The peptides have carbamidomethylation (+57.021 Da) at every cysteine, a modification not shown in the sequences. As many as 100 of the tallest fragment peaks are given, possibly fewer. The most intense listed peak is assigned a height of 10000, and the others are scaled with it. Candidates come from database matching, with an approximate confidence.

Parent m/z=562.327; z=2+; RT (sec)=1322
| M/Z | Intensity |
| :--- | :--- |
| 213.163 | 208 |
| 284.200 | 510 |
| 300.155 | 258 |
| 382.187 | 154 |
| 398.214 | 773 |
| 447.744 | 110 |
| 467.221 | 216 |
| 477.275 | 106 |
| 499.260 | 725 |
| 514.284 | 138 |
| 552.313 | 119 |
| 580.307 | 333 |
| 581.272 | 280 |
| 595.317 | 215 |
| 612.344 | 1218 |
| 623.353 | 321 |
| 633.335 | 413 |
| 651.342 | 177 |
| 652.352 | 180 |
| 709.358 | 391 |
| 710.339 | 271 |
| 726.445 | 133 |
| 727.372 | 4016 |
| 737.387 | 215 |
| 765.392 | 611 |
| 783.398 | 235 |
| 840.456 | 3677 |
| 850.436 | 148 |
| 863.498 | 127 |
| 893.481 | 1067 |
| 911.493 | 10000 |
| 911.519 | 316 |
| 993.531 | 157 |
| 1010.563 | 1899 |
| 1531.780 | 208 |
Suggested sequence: LVAIDLTHNK - 0.99
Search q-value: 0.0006 | Measured neutral mass: 1122.639 Da | Residues the ladder does not order: N9-K10
Fragment assignments: 398.214 (y3), 499.260 (y4), 612.344 (y5), 727.372 (y6), 840.456 (y7), 911.493 (y8), 1010.563 (y9), 284.200 (b3), 726.445 (b7), 863.498 (b8), 595.317 (y5-NH3), 709.358 (y6-H2O), 710.339 (y6-NH3), 893.481 (y8-H2O), 993.531 (y9-NH3), 300.155 (int AID), 467.221 (int DLTH)

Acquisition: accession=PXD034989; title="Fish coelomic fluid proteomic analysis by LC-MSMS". The study characterises the proteome of rainbow trout coelomic fluid and looks for proteins that explain why salmonid eggs stay viable after ovulation. Coelomic fluid from three salmonid species was compared with ovarian fluid from non-salmonid fishes. Rainbow trout coelomic fluid was also fractionated by gel filtration and anion exchange, and the fractions that preserved egg viability were analysed. The protease used was trypsin. MS/MS acquired on timsTOF Pro.